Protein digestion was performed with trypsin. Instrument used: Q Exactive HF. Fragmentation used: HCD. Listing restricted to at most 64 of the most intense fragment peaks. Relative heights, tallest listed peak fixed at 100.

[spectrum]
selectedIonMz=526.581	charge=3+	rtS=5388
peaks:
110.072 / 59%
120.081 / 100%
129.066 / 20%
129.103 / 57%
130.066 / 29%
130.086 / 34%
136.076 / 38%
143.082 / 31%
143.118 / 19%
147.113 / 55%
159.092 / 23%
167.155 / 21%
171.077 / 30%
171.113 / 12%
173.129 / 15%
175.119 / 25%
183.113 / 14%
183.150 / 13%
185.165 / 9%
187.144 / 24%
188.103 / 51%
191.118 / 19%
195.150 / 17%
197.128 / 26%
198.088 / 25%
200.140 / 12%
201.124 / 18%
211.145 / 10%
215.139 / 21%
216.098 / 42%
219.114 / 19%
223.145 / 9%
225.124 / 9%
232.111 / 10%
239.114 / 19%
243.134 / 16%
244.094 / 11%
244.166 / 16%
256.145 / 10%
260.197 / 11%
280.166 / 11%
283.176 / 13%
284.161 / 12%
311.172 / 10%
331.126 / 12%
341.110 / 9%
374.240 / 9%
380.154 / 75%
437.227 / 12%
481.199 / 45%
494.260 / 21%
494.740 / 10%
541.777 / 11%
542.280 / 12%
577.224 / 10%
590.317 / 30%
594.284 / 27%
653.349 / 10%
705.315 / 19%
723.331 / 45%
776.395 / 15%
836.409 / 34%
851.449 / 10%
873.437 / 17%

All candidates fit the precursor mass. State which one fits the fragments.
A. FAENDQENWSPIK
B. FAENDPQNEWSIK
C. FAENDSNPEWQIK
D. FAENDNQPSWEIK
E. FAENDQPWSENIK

The answer is E. b and y ions matched to peaks: 6 for A, 5 for B, 4 for C, 4 for D and 8 for E.

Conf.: confident, 99%
Fragment matches:
mz,ion
147.113,y1
260.197,y2
374.240,y3
590.317,y5
776.395,y6
437.227,y7^2+
219.114,b2
577.224,b5
129.103,y1-H2O
130.086,y1-NH3
191.118,a2
331.126,internal-SEN
120.081,imm. F
159.092,imm. W